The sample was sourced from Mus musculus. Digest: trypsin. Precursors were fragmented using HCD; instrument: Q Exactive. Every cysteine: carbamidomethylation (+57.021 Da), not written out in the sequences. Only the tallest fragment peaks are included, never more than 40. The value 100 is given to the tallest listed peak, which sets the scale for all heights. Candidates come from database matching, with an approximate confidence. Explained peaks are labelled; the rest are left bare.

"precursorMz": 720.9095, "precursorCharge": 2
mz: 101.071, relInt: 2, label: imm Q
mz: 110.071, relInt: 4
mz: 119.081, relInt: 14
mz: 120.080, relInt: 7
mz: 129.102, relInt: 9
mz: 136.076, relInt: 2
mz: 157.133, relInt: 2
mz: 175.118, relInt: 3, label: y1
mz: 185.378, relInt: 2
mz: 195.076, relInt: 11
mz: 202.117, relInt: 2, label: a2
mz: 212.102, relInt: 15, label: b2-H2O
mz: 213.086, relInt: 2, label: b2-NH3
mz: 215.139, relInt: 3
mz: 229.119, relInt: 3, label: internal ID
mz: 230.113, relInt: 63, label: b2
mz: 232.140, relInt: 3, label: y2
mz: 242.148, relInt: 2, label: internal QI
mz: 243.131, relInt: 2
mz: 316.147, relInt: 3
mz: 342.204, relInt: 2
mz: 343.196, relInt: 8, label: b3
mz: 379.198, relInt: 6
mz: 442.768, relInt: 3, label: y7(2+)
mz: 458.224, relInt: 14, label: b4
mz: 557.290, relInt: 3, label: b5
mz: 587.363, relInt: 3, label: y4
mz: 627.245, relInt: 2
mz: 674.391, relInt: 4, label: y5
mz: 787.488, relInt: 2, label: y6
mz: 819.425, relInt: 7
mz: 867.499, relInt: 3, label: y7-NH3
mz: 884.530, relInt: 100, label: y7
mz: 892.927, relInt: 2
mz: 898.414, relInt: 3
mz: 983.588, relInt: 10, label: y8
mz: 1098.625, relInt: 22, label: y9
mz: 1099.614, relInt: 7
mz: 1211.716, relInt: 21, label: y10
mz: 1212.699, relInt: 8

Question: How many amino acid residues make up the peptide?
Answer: Residues: 12.

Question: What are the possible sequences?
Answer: TQIDVPLSLK[+114.0429]GR 99%

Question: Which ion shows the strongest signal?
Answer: You are looking at y7 at m/z 884.530, which corresponds to the last 7 residues (PLSLKGR), charge 1+.

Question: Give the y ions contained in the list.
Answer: y1, y2, y4, y5, y6, y7, y8, y9 and y10.

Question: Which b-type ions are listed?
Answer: b2, b3, b4 and b5.

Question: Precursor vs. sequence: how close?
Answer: m/z calculated: 720.9121. Resulting error: -3.6 ppm.